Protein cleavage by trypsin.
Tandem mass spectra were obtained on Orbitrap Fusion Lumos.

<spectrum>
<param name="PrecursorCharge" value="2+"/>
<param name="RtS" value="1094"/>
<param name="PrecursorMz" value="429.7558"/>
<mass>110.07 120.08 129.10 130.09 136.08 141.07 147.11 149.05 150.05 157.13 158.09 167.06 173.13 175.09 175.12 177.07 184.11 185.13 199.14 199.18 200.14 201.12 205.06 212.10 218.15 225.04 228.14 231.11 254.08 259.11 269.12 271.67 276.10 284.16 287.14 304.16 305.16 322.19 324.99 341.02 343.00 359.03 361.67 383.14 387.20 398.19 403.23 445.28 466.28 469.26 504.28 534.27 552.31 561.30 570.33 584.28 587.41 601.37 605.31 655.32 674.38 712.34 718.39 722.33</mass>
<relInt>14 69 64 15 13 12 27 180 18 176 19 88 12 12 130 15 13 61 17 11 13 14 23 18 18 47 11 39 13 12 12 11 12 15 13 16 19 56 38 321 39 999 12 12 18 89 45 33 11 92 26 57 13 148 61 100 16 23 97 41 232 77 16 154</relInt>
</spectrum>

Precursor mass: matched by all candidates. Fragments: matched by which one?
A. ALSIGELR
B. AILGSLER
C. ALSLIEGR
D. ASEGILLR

B (AILGSLER).

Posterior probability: 0.98
Fragment annotation: y1 +R = 175.12, y2 +E = 304.16, y4 +SL = 504.28, y5 +G = 561.30, y6 +L = 674.38, b2 +AI = 185.13, y1-NH3 = 158.09, y2-NH3 = 287.14, a2 = 157.13
Looks chimeric with: M(+15.99)GADFFR (2+, m/z 430.19): b2 = 205.06, b3 = 276.10, y2 = 322.19, y3 = 469.26, y4 = 584.28, y5 = 655.32, y6 = 712.34